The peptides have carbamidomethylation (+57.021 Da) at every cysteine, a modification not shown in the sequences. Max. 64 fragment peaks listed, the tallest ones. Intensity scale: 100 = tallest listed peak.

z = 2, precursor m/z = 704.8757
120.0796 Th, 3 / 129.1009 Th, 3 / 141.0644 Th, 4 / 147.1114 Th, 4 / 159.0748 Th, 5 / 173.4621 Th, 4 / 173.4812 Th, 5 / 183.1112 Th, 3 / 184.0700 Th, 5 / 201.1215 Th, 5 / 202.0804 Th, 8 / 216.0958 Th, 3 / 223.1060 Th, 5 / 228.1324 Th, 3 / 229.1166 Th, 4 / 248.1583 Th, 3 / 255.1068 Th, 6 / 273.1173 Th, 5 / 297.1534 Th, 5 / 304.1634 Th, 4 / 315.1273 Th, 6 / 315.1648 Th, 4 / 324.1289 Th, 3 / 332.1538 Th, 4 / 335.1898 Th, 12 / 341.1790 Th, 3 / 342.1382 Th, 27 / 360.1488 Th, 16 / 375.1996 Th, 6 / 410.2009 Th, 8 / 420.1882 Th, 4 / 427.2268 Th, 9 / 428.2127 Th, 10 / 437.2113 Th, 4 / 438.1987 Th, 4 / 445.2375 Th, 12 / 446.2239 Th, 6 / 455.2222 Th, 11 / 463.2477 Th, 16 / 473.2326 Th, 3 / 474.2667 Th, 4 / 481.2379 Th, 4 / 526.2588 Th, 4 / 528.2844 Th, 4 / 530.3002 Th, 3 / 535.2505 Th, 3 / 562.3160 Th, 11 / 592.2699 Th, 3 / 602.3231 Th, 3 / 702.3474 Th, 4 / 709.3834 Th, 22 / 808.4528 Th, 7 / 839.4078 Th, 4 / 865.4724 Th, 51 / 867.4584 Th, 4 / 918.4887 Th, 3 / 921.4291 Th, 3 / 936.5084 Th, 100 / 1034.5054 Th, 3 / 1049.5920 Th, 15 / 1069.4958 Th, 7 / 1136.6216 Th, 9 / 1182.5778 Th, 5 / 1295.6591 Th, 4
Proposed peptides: {"GTNSIAGVFVQSTK": 0.99}
Chemical formula: C61H101N17O21
Bonds covered: 12 of 13
Order not shown by the fragments: G1-T2
Fragment assignments: y1 (147.1114); y2 (248.1583); y3 (335.1898); y4 (463.2477); y5 (562.3160); y6 (709.3834); y7 (808.4528); y8 (865.4724); y9 (936.5084); y10 (1049.5920); y11 (1136.6216); b2 (159.0748); b3 (273.1173); b4 (360.1488); b5 (473.2326); y1-H2O (129.1009); y4-H2O (445.2375); y4-NH3 (446.2239); b2-H2O (141.0644); b3-H2O (255.1068); b4-H2O (342.1382); b5-H2O (455.2222); b6-H2O (526.2588); a4 (332.1538); internal SI-H2O (183.1112); internal NS-H2O (184.0700); internal SI (201.1215); internal NS (202.0804); internal TN (216.0958); internal VQ (228.1324); internal NSI-H2O (297.1534); internal GVF (304.1634); internal NSI (315.1648); internal FVQ (375.1996); internal VFVQ (474.2667); Imm-F (120.0796)

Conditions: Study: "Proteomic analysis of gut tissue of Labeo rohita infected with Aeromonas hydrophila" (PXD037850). Sampled organism(s): Labeo rohita. Proteomic comparison of intestine tissue of Labeo rohita (rohu) infected with Aeromonas hydrophila versus PBS-injected controls, sampled 48 hours after challenge. Label-free discovery proteomics on four pooled samples per group, with targeted SRM validation. Conditions of this sample: material: intestine tissue; treatment: vehicle (PBS injection); time: 48 hours post infection. The digestion used trypsin. Instrument and fragmentation method: Orbitrap Fusion, HCD.